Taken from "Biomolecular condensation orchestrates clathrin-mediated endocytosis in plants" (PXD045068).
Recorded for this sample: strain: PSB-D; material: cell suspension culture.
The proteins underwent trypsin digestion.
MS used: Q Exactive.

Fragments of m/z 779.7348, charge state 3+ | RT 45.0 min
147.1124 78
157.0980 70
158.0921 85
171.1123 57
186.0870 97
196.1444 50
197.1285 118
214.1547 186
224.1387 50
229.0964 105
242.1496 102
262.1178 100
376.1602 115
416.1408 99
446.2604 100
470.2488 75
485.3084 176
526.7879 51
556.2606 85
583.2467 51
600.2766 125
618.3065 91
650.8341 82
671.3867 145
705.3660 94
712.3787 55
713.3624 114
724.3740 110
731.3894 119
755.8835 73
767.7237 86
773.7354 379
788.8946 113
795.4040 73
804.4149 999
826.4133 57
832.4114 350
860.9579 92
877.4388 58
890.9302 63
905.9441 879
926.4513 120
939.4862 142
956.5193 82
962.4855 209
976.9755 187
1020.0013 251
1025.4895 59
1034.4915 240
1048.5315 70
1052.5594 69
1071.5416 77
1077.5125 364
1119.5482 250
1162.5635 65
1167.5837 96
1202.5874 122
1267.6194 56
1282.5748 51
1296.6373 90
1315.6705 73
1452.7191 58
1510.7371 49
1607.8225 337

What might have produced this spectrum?
QLFNNIPTLEDLHALGDEGLK 90%

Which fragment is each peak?
y(1) (147.1124), internal LG (171.1123), a(2) (214.1547), b(2)-H2O (224.1387), b(2) (242.1496), internal FN (262.1178), internal FNN (376.1602), y(4) (446.2604), y(9)^2 (470.2488), y(10)^2 (526.7879), internal PTLED (556.2606), b(5)-NH3 (600.2766), y(6) (618.3065), y(13)^2 (705.3660), b(6)-H2O (712.3787), b(6)-NH3 (713.3624), y(7) (731.3894), y(14)^2 (755.8835), precursor-H2O^3 (773.7354), b(14)-NH3^2 (795.4040), y(15)^2 (804.4149), y(16)^2 (860.9579), y(9) (939.4862), y(19)^2 (1048.5315), y(10) (1052.5594), y(11) (1167.5837), b(11)-H2O (1267.6194), y(12) (1296.6373), y(15) (1607.8225)

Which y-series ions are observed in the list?
y1, y4, y6, y7, y9, y10, y11, y12, y13, y14, y15, y16 and y19.

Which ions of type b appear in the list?
b2.